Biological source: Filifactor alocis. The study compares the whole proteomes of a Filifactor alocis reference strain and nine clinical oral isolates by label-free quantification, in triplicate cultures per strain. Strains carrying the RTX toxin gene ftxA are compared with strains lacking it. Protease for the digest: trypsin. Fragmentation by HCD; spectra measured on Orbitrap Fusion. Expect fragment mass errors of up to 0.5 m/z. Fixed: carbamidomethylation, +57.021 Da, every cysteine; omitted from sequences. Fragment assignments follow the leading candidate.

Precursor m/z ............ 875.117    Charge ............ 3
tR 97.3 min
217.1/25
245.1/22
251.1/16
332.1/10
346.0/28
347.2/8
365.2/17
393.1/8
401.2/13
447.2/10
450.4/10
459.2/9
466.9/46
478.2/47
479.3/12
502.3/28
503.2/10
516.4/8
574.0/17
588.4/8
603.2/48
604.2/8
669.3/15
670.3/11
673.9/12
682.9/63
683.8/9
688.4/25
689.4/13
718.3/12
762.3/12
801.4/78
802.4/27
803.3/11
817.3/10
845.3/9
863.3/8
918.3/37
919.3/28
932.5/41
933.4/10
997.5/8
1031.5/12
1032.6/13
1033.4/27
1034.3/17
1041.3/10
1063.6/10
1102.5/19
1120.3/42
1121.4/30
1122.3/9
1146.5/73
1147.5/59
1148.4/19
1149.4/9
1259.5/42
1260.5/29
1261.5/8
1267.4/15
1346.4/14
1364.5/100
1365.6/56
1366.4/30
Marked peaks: 502.3: y4 | 603.2: y5 +T | 718.3: y6 +D | 817.3: y7 +V | 918.3: y8 +T | 1033.4: y9 +N(+0.98) | 1120.3: y10 +S | 1267.4: y11 +F | 1364.5: y12 +P | 682.9: y12++ | 251.1: b2 +IH | 365.2: b3 +N | 478.2: b4 +I | 688.4: b6 +PL | 801.4: b7 +I | 401.2: b7++ | 932.5: b8 +M | 466.9: b8++ | 1031.5: b9 +V | 516.4: b9++ | 1146.5: b10 +D | 574.0: b10++ | 1259.5: b11 +I | 1102.5: y10-H2O | 673.9: y12-H2O++ | 479.3: b4 iso1 | 503.2: y4 iso1 | 604.2: y5 iso1 | 689.4: b6 iso1 | 802.4: b7 iso1 | 933.4: b8 iso1 | 1034.3: y9 iso1 | 1121.4: y10 iso1 | 1147.5: b10 iso1 | 1260.5: b11 iso1 | 1365.6: y12 iso1
First choice: IHNIPLIMVDIPFSN(+0.98)TVDTPEEK
Confidence in the match: firm, 98%
Mods: deamidation on N15
Chemical formula: C118H187N27O38S
Theoretical neutral mass: 2622.3251 Da
Matched intensity: 75%
Bond coverage: 17 of 22
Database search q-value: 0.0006
Organism: Filifactor alocis
Precursor neutral mass: 2622.329 Da
Residues the ladder does not order: I1-H2, P5-L6, P20-K23